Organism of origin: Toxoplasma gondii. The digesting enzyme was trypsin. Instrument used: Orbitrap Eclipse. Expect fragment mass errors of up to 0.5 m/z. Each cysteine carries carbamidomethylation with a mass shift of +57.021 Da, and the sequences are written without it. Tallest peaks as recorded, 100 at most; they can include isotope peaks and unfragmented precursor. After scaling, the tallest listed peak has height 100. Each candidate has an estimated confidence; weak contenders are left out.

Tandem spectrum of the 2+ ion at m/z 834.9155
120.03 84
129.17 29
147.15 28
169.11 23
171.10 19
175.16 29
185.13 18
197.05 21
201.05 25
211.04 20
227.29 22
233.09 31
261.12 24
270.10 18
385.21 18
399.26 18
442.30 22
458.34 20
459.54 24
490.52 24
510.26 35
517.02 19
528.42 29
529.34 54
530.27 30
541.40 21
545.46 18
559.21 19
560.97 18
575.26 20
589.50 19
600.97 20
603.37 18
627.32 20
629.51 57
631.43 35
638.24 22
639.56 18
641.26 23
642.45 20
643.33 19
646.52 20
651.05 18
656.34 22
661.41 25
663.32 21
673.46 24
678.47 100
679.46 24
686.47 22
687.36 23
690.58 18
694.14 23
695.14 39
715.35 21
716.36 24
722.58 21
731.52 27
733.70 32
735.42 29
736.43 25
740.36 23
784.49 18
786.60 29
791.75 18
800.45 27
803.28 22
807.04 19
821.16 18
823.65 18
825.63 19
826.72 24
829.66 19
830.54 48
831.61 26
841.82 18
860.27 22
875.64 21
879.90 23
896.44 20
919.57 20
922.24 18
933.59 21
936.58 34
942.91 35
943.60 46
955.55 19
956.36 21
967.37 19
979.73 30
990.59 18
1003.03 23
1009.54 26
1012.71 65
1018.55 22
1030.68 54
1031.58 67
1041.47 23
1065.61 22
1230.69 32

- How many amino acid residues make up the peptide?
  It contains 16 residues.

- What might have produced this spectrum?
    GFFSSLSLDADSPGLR [confident, 99%]

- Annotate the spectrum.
  F immonium (120.03); y5 (529.34); y10 (1030.68); y8 (830.54); y9 (943.60); y12 (1230.69); y1 (175.16); y8 M+1 (831.61); y4 (442.30); y7 (715.35)

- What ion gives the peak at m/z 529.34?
  m/z 529.34 represents y5, namely the last 5 residues (SPGLR), charge 1+.

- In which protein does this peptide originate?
  C2H2-type domain-containing protein (TGME49_293630, A0A125YPX6), residues 181 to 196.